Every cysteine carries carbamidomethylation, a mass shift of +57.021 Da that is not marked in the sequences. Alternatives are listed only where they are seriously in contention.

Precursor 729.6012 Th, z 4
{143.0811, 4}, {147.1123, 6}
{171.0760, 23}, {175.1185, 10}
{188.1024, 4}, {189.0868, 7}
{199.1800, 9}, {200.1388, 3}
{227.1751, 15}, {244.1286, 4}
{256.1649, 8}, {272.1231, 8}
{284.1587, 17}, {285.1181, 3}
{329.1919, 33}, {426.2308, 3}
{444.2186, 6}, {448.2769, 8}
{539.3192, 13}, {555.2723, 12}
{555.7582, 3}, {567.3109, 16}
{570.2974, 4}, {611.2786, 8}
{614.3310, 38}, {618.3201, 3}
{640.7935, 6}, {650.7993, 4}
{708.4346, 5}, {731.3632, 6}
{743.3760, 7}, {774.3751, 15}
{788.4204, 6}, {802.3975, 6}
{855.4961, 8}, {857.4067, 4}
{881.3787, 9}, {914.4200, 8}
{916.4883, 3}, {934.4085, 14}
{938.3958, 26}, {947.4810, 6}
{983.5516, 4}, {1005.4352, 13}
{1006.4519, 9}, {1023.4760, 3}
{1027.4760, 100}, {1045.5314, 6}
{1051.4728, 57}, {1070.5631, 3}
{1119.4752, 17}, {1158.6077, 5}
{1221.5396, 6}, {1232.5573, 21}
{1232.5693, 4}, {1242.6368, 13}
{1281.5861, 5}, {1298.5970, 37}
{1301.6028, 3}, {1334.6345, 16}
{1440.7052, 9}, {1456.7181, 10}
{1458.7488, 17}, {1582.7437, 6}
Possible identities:
1) GNSGEHGEIGLP(ox)GLP(ox)GLP(ox)GTP(ox)GNEGLDGPR - 0.40
Measured neutral mass: 2914.376 Da
Fragment annotation:
int P(ox)G-CO	143.0811
int P(ox)G	171.0760
y1	175.1185
int P(ox)GT	272.1231
int GLP(ox)	284.1587
int P(ox)GN	285.1181
y3	329.1919
y4	444.2186
int P(ox)GLP(ox)GT	555.2723
y11-H2O 2+	555.7582
int P(ox)GLP(ox)GL	567.3109
b13 2+	611.2786
y6	614.3310
y13-H2O 2+	640.7935
y7	743.3760
y8	857.4067
b9	881.3787
y9	914.4200
b10	938.3958
a11	1023.4760
y10	1027.4760
b11	1051.4728
b13	1221.5396
y13-NH3	1281.5861
y13	1298.5970
b14	1334.6345

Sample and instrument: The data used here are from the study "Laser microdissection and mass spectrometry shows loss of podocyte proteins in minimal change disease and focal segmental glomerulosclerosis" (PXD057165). Sample species: Homo sapiens. Sample details: material: kidney glomeruli (laser-microdissected, FFPE biopsy); clinical group: membranous nephropathy. Digestion enzyme: trypsin. Instrument used: Q Exactive.